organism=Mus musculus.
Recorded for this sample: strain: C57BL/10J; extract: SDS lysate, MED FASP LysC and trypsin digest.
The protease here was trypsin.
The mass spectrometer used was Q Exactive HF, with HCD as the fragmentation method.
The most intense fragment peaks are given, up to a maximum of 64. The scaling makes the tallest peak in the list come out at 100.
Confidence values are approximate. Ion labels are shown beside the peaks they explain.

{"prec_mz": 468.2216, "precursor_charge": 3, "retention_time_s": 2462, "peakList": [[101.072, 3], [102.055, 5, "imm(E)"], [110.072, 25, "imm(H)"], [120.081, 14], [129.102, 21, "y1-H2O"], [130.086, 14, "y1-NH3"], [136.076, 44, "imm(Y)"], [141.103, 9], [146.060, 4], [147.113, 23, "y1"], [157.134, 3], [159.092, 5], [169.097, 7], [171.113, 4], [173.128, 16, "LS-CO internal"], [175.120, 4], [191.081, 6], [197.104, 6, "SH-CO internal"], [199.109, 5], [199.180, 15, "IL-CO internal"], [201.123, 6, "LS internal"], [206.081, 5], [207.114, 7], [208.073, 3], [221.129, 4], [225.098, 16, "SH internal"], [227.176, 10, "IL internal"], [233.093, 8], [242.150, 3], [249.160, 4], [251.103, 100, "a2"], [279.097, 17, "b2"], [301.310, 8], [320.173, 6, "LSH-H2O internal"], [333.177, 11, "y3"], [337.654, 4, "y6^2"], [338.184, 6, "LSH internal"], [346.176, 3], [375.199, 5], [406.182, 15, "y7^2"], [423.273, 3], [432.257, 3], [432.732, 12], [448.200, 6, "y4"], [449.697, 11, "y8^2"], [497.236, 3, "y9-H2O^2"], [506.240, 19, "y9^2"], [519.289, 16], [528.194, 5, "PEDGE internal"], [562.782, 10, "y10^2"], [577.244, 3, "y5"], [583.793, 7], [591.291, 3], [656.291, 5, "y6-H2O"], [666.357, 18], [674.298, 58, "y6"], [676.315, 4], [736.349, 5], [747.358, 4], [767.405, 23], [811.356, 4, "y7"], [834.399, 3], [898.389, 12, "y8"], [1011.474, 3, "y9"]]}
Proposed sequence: DYILSHPEDGEK
Probability: 99%
Modified residues: none
Formula: C61H91N15O23
Calculated mass: 1401.6412 Da
Error: +1.2 ppm
Cleavages seen: 9 of 11
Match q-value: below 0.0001
Measured neutral mass: 1401.643 Da
Order taken from the database: D1-Y2, G10-E11